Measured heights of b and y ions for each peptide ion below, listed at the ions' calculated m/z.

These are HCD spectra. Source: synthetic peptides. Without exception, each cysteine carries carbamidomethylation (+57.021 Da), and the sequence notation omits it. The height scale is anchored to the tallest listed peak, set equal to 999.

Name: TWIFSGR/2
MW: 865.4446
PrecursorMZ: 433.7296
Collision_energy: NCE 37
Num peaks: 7
175.1190 160 y1
232.1404 50 y2
288.1343 320 b2
319.1725 150 y3
466.2408 589 y4
579.3250 999 y5
765.4042 40 y6

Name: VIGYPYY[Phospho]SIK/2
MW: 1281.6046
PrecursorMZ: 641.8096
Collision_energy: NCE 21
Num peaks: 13
147.1128 10 y1
213.1598 430 b2
270.1812 220 b3
425.6909 150 y6++
433.2445 250 b4
507.2226 80 y7++
535.7333 110 y8++
592.2754 160 y9++
753.3219 20 y5
850.3746 999 y6
1013.4380 100 y7
1070.4595 889 y8
1183.5435 10 y9

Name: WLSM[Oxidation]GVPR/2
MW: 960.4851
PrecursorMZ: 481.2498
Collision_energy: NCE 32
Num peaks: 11
175.1190 230 y1
272.1717 999 y2
300.1707 121 b2
331.6682 22 y6++
371.2401 44 y3
387.2027 55 b3
388.2102 22 y7++
428.2616 340 y4
575.2970 143 y5
662.3290 812 y6
775.4131 340 y7

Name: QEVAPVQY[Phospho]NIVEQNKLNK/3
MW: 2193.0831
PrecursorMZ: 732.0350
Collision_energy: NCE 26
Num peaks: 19
147.1128 30 y1
258.1085 110 b2
261.1557 40 y2
357.1768 90 b3
374.2398 10 y3
428.2140 40 b4
486.7773 40 y8++
616.3777 20 y5
721.8556 40 y11++
744.4363 40 y6
785.8849 70 y12++
835.4191 50 y13++
873.4789 80 y7
883.9455 999 y14++
919.4641 310 y15++
968.9982 210 y16++
972.5472 80 y8
1024.4961 20 b17++
1033.5195 20 y17++

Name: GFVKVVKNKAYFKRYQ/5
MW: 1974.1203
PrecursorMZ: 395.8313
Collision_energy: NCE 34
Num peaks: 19
147.0764 999 y1
205.0972 230 b2
371.2057 120 y5++
452.7374 280 y6++
466.2408 490 y3
482.2735 110 y11+++
488.2560 210 y7++
515.2963 120 y12+++
552.3035 310 y8++
594.3358 719 y4
609.3250 360 y9++
673.3724 729 y10++
722.9066 340 y11++
741.4042 759 y5
772.4408 220 y12++
904.4676 839 y6
975.5047 739 y7
1103.5996 160 y8
1217.6426 170 y9

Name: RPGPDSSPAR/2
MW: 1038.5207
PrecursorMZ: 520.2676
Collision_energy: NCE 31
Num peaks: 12
175.1190 480 y1
254.1611 260 b2
343.2088 30 y3
397.6932 30 b8++
442.2170 160 y9++
517.2729 999 y5
523.2623 849 b5
697.3264 320 b7
729.3526 40 y7
786.3741 340 y8
865.4163 440 b9
883.4268 639 y9

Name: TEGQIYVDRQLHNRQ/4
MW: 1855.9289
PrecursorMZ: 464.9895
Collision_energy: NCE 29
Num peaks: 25
147.0764 20 y1
231.0975 360 b2
277.6433 50 y4++
288.1190 20 b3
303.1775 10 y2
317.8459 30 y7+++
334.1854 20 y5++
389.2110 40 y9+++
416.1776 40 b4
417.2205 110 y3
443.5655 180 y10+++
476.2652 180 y7++
481.2601 150 y11+++
523.9464 20 y12+++
529.2617 20 b5
533.7787 200 y8++
542.9535 250 y13+++
554.2794 90 y4
583.3129 490 y9++
585.9677 30 y14+++
664.8445 999 y10++
667.3634 20 y5
721.3866 659 y11++
785.4158 20 y12++
813.9266 20 y13++

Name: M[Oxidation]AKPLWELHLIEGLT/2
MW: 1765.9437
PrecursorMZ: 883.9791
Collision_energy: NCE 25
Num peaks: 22
120.0655 20 y1
219.0798 150 b2
347.1747 130 b3
419.2137 60 y4
532.2977 80 y5
557.3116 70 b5
561.7919 290 b9++
618.3339 400 b10++
674.8759 500 b11++
739.3972 559 b12++
743.3909 50 b6
767.9080 819 b13++
774.9429 60 y13++
782.4407 60 y7
810.4614 380 y14++
824.4500 999 b14++
872.4335 50 b7
985.5176 90 b8
1122.5764 50 b9
1235.6605 130 b10
1348.7446 90 b11
1420.7834 280 y12

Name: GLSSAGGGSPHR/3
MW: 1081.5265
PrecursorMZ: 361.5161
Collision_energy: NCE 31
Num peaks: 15
171.1128 240 b2
175.1190 370 y1
205.1190 170 y3++
277.1457 50 y5++
305.6564 70 y6++
312.1779 150 y2
334.1672 330 y7++
369.6857 90 y8++
409.2306 589 y3
496.2627 130 y4
553.2841 220 y5
610.3056 310 y6
667.3270 999 y7
738.3641 330 y8
825.3962 40 y9

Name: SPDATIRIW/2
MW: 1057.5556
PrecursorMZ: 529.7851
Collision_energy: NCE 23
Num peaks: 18
185.0921 340 b2
205.0972 549 y1
300.1190 380 b3
318.1812 240 y2
371.1561 450 b4
371.1981 70 b7++
427.7402 170 b8++
437.7427 50 y7++
472.2038 220 b5
474.2823 340 y3
486.2691 999 y8++
585.2878 50 b6
587.3664 470 y4
688.4141 869 y5
741.3890 280 b7
759.4512 440 y6
854.4730 480 b8
874.4781 729 y7

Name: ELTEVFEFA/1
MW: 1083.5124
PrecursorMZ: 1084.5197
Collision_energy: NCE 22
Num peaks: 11
237.1234 70 y2
344.1816 50 b3
473.2242 230 b4
513.2344 140 y4
572.2926 649 b5
612.3028 100 y5
719.3610 460 b6
741.3454 60 y6
842.3931 60 y7
848.4036 999 b7
995.4720 899 b8

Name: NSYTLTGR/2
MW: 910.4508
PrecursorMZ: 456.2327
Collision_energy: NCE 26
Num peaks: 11
175.1190 40 y1
202.0822 330 b2
232.1404 90 y2
333.1881 250 y3
355.6952 40 y6++
365.1456 190 b3
446.2722 360 y4
466.1932 40 b4
547.3198 999 y5
710.3832 789 y6
797.4152 180 y7

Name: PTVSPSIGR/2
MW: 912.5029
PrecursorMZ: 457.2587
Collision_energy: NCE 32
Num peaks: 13
175.1190 60 y1
199.1077 400 b2
232.1404 20 y2
265.1583 60 y5++
298.1761 70 b3
308.6743 20 y6++
345.2245 20 y3
385.2082 70 b4
432.2565 50 y4
529.3093 679 y5
616.3413 859 y6
715.4097 999 y7
816.4574 789 y8

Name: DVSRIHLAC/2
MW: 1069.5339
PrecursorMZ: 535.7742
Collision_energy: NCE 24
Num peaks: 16
179.0485 461 y1
215.1026 38 b2
250.0856 461 y2
354.6930 230 b6++
363.1697 192 y3
411.2350 500 b7++
428.7265 77 y7++
446.7536 999 b8++
458.2358 38 b4
478.2607 154 y8++
500.2286 77 y4
571.3198 115 b5
708.3787 346 b6
821.4628 346 b7
856.4458 115 y7
892.4999 230 b8